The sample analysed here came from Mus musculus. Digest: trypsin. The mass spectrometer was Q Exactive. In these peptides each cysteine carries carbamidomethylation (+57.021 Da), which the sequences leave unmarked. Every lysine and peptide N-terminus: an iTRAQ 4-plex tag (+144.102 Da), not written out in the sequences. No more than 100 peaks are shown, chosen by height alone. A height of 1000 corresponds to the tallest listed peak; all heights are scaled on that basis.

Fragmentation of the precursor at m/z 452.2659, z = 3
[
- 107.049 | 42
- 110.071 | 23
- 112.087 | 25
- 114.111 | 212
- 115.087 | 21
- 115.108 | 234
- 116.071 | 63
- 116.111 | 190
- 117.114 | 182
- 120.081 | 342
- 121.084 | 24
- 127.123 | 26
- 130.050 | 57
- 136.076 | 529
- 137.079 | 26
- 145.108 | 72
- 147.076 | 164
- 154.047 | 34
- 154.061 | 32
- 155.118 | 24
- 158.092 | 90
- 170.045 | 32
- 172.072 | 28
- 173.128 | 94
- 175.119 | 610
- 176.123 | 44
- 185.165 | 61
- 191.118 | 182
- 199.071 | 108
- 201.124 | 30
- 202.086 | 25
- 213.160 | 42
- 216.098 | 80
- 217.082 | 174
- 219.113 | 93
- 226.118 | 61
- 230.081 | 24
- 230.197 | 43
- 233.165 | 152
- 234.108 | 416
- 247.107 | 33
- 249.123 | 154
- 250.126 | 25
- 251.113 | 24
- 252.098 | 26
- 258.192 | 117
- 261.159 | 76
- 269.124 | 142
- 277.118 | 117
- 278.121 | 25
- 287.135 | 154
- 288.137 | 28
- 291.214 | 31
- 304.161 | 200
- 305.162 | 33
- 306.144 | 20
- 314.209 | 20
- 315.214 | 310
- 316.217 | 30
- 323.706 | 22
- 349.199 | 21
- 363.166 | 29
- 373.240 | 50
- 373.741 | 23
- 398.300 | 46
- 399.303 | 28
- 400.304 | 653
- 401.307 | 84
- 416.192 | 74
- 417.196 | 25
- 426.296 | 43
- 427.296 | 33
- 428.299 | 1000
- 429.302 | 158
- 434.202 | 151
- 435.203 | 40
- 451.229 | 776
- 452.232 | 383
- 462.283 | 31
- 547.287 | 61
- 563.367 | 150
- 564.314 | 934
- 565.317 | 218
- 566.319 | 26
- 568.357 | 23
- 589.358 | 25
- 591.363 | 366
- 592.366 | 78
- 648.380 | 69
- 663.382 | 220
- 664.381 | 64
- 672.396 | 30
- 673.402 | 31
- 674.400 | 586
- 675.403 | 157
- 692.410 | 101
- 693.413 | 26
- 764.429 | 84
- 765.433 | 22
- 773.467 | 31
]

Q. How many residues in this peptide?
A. 10 residues.

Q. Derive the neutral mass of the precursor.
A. Evaluating 3 × (m/z − 1.00728) gives 1353.776 Da.

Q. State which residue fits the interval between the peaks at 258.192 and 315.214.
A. The spacing of 57.022 matches glycine (G), whose residue mass is 57.021.

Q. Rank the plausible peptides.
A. LGIYTVLFER (prob. 99%)

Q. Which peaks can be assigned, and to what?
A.
imm(R-NH3) 112.09
tag reporter 114.11
tag reporter 115.11
tag reporter 116.11
tag reporter 117.11
imm(F) 120.08
imm(F) isotope 121.08
imm(Y) 136.08
imm(Y) isotope 137.08
tag ion 145.11
y1-NH3 158.09
TV-CO internal 173.13
y1 175.12
y1 isotope 176.12
VL-CO internal 185.17
TV internal 201.12
VL internal 213.16
y3++ 226.12
a1 230.20
LF-CO internal 233.17
FE-CO internal 249.12
FE-CO internal isotope 250.13
b1 258.19
LF internal 261.16
FE internal 277.12
FE internal isotope 278.12
y2-NH3 287.14
y2-NH3 isotope 288.14
y2 304.16
y2 isotope 305.16
TVL internal 314.21
b2 315.21
b2 isotope 316.22
a3 400.30
a3 isotope 401.31
b3 428.30
b3 isotope 429.30
y3-NH3 434.20
y3-NH3 isotope 435.20
y4-NH3 547.29
a4 563.37
y4 564.31
y4 isotope 565.32
y4 2nd isotope 566.32
b4 591.36
b4 isotope 592.37
y5 663.38
y5 isotope 664.38
b5-H2O 674.40
b5-H2O isotope 675.40
b5 692.41
b5 isotope 693.41
y6 764.43
y6 isotope 765.43
b6-H2O 773.47

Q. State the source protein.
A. Mitochondrial 2-oxoglutarate/malate carrier protein (Slc25a11, Q9CR62), residues 99 to 108.

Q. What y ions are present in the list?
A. y1, y2, y3, y4, y5 and y6.

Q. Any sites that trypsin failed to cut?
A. Missed cleavages: none.